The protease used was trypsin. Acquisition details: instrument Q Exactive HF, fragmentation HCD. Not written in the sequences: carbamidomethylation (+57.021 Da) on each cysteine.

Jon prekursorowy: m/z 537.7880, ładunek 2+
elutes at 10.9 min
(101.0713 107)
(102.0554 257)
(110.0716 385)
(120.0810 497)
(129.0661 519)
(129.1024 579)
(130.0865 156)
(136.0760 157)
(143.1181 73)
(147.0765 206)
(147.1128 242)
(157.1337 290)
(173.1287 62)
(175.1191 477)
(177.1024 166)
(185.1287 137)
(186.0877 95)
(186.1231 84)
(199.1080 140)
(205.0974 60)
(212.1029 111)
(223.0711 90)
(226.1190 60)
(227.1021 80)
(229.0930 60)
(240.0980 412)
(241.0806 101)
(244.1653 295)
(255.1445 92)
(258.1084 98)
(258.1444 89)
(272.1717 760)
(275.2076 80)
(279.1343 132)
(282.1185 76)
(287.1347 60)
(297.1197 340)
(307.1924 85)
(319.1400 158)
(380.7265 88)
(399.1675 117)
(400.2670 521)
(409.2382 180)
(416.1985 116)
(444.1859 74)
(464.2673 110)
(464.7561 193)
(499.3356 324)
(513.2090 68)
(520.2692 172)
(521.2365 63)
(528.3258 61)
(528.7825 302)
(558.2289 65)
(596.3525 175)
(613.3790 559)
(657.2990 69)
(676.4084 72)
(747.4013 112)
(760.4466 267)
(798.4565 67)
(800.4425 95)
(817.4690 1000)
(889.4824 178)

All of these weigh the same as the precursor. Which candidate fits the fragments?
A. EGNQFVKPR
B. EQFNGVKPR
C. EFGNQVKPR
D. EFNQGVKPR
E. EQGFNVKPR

The answer is E. b and y ion matches: 4 for A, 7 for B, 5 for C, 5 for D and 11 for E.

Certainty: 0.99
Identified fragments: {"101.0713": "Imm-Q", "102.0554": "a1", "120.0810": "Imm-F", "175.1191": "y1", "177.1024": "internal GF-28", "186.0877": "internal QG", "205.0974": "internal GF", "240.0980": "b2-18", "241.0806": "b2-17", "255.1445": "y2-17", "258.1084": "b2", "272.1717": "y2", "287.1347": "a3", "297.1197": "b3-18", "307.1924": "y5^2", "319.1400": "internal GFN", "380.7265": "y6^2", "400.2670": "y3", "409.2382": "y7^2", "444.1859": "b4-18", "464.7561": "y8-17^2", "499.3356": "y4", "528.7825": "parent-18^2", "558.2289": "b5-18", "596.3525": "y5-17", "613.3790": "y5", "657.2990": "b6-18", "760.4466": "y6", "800.4425": "y7-17", "817.4690": "y7"}